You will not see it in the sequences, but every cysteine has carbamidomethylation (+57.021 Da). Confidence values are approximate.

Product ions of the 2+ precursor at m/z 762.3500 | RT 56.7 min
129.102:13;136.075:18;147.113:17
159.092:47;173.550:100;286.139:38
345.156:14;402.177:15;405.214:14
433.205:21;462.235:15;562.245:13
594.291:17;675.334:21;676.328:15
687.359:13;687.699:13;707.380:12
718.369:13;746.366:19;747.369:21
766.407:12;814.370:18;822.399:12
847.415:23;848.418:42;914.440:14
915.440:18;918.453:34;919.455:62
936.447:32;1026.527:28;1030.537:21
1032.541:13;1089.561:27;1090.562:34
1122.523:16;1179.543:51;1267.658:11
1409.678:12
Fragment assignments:
ion	m/z
y1+	147.113
y5+	594.291
y6+	707.380
y7+	822.399
y8+	936.447
y9+	1122.523
y10+	1179.543
b3+	345.156
b4+	402.177
y1-H2O+	129.102
imm W	159.092
Assignment: TGWGWNDISCSLK (0.99)
Formula: C67H98N18O21S | Theoretical neutral mass: 1522.6875 Da | Precursor mass error: -1.3 ppm | Share of listed intensity explained: 26% | Cleavages seen: 7 of 12 | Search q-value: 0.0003
Likely co-fragmented peptide: IGDFGLATALENDGK (2+, m/z 760.88): b3+ 286.139, b4+ 433.205, y5+ 562.245, y6+ 675.334, y7+ 746.366, y8+ 847.415, y9+ 918.453

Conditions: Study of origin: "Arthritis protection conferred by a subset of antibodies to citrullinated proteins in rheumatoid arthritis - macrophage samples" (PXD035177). The sample was taken from Mus musculus. Sample details: material: macrophage protein extract; treatment: LPS stimulation overnight; dose: 500 ng/ml LPS; extract: immunoprecipitation with biotinylated monoclonal antibody. The sample was digested using trypsin. Acquisition details: instrument Orbitrap Fusion Lumos, fragmentation HCD.